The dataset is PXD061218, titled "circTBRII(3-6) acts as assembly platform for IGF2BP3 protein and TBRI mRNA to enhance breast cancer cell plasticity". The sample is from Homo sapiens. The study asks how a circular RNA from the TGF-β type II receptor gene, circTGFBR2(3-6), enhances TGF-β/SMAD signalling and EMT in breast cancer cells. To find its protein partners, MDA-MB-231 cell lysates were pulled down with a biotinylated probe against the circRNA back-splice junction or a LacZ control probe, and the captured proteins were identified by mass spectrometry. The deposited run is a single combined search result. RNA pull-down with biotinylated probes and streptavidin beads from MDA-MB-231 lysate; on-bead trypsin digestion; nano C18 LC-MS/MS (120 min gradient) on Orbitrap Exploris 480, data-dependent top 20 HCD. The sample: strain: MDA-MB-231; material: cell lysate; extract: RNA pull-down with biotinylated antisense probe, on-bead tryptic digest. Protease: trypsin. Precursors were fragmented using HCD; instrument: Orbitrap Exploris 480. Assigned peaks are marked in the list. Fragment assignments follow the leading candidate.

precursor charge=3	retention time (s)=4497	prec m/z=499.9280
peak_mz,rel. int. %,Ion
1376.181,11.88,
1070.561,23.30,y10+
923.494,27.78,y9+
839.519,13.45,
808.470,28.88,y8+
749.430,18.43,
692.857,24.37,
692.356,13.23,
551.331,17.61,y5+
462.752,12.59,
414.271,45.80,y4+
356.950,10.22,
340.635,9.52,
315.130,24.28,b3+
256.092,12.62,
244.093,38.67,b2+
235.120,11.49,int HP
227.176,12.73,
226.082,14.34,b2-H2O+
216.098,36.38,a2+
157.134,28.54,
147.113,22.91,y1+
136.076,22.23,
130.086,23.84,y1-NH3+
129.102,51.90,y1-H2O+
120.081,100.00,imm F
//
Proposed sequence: NEALFDSGLHPAVK
Est. probability: 99%
Mods: none
Chemical formula: C67H104N18O21
Precursor error: -0.1 ppm
Explained intensity: 71%
Cleavages seen: 8 of 13
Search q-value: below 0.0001
Taxon: Homo sapiens